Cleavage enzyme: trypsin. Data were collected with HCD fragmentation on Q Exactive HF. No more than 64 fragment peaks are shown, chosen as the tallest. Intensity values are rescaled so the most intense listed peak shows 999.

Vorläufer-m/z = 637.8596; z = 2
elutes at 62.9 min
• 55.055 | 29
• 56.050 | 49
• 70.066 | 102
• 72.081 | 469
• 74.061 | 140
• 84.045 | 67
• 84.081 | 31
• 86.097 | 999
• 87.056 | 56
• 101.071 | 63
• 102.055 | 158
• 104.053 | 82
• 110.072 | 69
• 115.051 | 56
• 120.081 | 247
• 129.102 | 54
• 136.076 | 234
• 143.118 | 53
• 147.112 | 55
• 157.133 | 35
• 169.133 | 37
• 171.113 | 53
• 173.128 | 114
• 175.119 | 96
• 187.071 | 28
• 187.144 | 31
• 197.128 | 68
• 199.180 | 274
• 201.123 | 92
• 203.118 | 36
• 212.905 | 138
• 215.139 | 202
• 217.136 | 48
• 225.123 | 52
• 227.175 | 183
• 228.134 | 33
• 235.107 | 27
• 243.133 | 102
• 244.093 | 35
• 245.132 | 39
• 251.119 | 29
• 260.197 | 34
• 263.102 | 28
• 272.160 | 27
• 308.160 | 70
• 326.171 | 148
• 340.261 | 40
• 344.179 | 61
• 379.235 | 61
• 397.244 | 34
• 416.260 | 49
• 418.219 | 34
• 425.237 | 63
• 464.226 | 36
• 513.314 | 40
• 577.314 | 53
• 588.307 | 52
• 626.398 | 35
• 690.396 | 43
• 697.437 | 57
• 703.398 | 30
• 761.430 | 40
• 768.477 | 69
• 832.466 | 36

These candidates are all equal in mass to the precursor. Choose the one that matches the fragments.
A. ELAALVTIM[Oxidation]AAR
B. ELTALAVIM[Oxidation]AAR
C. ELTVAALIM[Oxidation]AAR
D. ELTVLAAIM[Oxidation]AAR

Pick C, ELTVAALIM[Oxidation]AAR. Series b and y, matched ions: 4 for A, 5 for B, 8 for C and 6 for D.

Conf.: 99%
Matched peaks: 175.119 y1; 464.226 y4; 577.314 y5; 690.396 y6; 761.430 y7; 832.466 y8; 243.133 b2; 344.179 b3; 513.314 y5-CH4SO; 626.398 y6-CH4SO; 697.437 y7-CH4SO; 225.123 b2-H2O; 326.171 b3-H2O; 425.237 b4-H2O; 102.055 a1; 215.139 a2; 143.118 internal VA-CO; 171.113 internal VA; 173.128 internal TV-CO; 199.180 internal LI-CO; 201.123 internal TV; 227.175 internal LI; 272.160 internal TVA; 72.081 immonium V; 74.061 immonium T; 84.045 immonium E-H2O; 86.097 immonium L/I; 104.053 immonium M